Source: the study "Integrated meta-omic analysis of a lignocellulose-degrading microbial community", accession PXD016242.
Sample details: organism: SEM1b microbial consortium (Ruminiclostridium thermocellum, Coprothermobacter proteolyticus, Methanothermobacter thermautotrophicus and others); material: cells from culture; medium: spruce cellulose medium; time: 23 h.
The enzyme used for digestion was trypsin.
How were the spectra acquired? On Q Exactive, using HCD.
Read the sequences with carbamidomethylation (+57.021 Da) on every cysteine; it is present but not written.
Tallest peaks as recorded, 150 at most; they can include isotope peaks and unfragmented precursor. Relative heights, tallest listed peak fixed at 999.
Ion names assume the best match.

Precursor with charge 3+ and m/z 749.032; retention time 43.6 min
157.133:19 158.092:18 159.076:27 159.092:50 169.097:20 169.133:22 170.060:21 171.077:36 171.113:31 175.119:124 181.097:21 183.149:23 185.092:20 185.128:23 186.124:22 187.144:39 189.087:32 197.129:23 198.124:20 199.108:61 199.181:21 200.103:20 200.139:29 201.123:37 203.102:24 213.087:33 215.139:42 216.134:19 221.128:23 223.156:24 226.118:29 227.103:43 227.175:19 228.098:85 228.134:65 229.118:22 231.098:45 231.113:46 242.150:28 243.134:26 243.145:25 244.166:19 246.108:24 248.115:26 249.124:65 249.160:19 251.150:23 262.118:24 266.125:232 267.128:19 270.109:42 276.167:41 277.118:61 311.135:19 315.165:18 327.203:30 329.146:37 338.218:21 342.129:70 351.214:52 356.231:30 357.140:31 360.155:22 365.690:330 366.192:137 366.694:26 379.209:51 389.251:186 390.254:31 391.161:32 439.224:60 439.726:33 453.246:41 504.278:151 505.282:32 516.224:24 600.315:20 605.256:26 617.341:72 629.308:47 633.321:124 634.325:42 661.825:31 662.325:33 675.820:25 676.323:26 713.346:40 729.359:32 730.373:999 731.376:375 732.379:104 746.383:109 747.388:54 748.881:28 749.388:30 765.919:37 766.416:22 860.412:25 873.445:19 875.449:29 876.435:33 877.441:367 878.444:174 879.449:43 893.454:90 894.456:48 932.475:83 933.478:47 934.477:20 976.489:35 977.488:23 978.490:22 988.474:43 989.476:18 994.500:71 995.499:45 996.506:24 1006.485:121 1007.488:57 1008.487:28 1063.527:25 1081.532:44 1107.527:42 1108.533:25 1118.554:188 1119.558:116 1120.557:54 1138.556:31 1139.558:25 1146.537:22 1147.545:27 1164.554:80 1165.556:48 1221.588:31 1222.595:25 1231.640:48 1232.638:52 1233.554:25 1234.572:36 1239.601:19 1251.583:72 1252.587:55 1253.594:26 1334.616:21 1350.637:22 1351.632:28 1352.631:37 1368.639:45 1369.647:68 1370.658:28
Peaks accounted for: 158.09 [y1-NH3]; 159.08 [GT internal]; 171.08 [TS-H2O internal]; 175.12 [y1]; 186.12 [y3-H2O++]; 187.14 [LT-CO internal]; 189.09 [TS internal]; 197.13 [LT-H2O internal]; 199.11 [PE-CO internal]; 200.14 [NL-CO internal]; 201.12 [DL-CO internal]; 203.10 [TE-CO internal]; 213.09 [TE-H2O internal]; 215.14 [LT internal]; 221.13 [FT-CO internal]; 226.12 [b2-NH3]; 227.10 [PE internal]; 228.10 [TSG-H2O internal]; 228.13 [NL internal]; 229.12 [DL internal]; 231.10 [TE internal]; 231.11 [FT-H2O internal]; 243.15 [b2]; 246.11 [TSG internal]; 249.12 [FT internal]; 262.12 [NF internal]; 276.17 [y2]; 277.12 [FE internal]; 338.22 [b3-H2O]; 342.13 [PED internal]; 356.23 [b3]; 365.69 [y6++]; 366.19 [y6++ iso1]; 366.69 [y6++ iso2]; 389.25 [y3]; 390.25 [y3 iso1]; 391.16 [NFE internal]; 439.22 [y7++]; 439.73 [y7++ iso1]; 453.25 [b4-NH3]; 504.28 [y4]; 505.28 [y4 iso1]; 600.32 [b5-NH3]; 617.34 [b5]; 633.32 [y5]; 634.33 [y5 iso1]; 675.82 [b12-H2O++]; 676.32 [b12-H2O++ iso1]; 713.35 [y6-NH3]; 729.36 [b6-NH3]; 730.37 [y6]; 731.38 [y6 iso1]; 732.38 [y6 iso2]; 746.38 [b6]; 747.39 [b6 iso1]; 860.41 [y7-NH3]; 875.45 [b7-H2O]; 877.44 [y7]; 878.44 [y7 iso1]; 879.45 [y7 iso2]; 893.45 [b7]; 894.46 [b7 iso1]; 976.49 [b8-H2O]; 977.49 [b8-H2O iso1]; 978.49 [b8-H2O iso2]; 988.47 [y8-H2O]; 989.48 [y8-H2O iso1]; 994.50 [b8]; 995.50 [b8 iso1]; 996.51 [b8 iso2]; 1006.49 [y8]; 1007.49 [y8 iso1]; 1008.49 [y8 iso2]; 1063.53 [b9-H2O]; 1081.53 [b9]; 1107.53 [y9]; 1108.53 [y9 iso1]; 1138.56 [b10]; 1139.56 [b10 iso1]; 1146.54 [y10-H2O]; 1147.55 [y10-H2O iso1]; 1164.55 [y10]; 1165.56 [y10 iso1]; 1221.59 [b11-H2O]; 1222.60 [b11-H2O iso1]; 1239.60 [b11]; 1251.58 [y11]; 1252.59 [y11 iso1]; 1253.59 [y11 iso2]; 1334.62 [y12-H2O]; 1350.64 [b12-H2O]; 1351.63 [b12-H2O iso1]; 1352.63 [y12]; 1368.64 [b12]; 1369.65 [b12 iso1]; 1370.66 [b12 iso2]
Candidate: KNLNFEFTSGTEFPEDLTR
Probability correct: 99%
Competing matches: nothing close
Molecular formula: C100H149N25O34
Monoisotopic mass: 2244.0699 Da
Intensity explained: 76%
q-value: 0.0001
Protein's organism: Acetivibrio thermocellus
Neutral mass: 2244.074 Da
Order not shown by the fragments: K1-N2, N4-F5